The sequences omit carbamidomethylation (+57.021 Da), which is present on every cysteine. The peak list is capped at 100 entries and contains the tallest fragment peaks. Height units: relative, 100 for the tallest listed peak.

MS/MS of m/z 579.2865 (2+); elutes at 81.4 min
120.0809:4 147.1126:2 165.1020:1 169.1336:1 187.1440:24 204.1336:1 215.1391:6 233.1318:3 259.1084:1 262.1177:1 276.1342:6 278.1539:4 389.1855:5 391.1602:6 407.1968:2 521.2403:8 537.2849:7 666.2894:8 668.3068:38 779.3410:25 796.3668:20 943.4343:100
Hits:
* TLFQFNEMK: 0.99
Modifications: none
Monoisotopic mass: 1156.5587 Da
Precursor mass error: -0.2 ppm
Matched intensity: 92%
Bonds covered: 7 of 8
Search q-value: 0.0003
Protein: Collagen alpha-3(VI) chain (COL6A3, P12111)
Position in protein: 2631-2639
Protein's organism: Homo sapiens
Observed mass: 1156.558 Da
Fragment matches: 147.1126 y1 | 278.1539 y2 | 407.1968 y3 | 521.2403 y4 | 668.3068 y5 | 796.3668 y6 | 943.4343 y7 | 215.1391 b2 | 389.1855 y3-H2O | 779.3410 y6-NH3 | 187.1440 a2 | 262.1177 internal FN | 276.1342 internal FQ | 391.1602 internal FNE | 120.0809 F immonium

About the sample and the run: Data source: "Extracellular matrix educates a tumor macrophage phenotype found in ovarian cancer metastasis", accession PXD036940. The sample originates from Homo sapiens. The sample: clinical group: ovarian cancer metastasis; extract: ECM enrichment, urea solubilization, trypsin digest. Enzyme used for proteolysis: trypsin. The instrument in this experiment was Q Exactive.